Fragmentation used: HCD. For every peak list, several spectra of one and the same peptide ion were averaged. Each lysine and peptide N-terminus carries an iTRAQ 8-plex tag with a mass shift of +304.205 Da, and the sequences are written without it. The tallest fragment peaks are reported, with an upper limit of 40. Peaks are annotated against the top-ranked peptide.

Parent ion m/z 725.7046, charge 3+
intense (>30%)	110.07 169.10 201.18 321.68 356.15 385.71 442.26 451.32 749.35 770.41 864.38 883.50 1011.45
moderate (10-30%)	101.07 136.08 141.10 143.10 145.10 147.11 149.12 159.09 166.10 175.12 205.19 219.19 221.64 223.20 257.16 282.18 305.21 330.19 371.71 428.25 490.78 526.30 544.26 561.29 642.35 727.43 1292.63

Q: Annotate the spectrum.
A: 175.12 = y1; 561.29 = y5; 749.35 = y7; 864.38 = y8; 1011.45 = y9; 1292.63 = y12; 221.64 = b1++; 257.16 = b2++; 642.35 = b3; 321.68 = b3++; 770.41 = b4; 385.71 = b4++; 883.50 = b5; 490.78 = b6++; 526.30 = b7++; 544.26 = y5-NH3; 141.10 = int. PA-CO; 169.10 = int. PA; 282.18 = int. LPA; 101.07 = imm. Q; 110.07 = imm. H; 305.21 = intact tag

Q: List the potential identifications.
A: HAEQLPALFN[+0.9840]GMPMGTR
Conf.: confident, 99%
Other possibilities: none in contention

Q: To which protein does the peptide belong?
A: Acetylglutamate kinase (argB, P0A6C8), residues 239 to 255.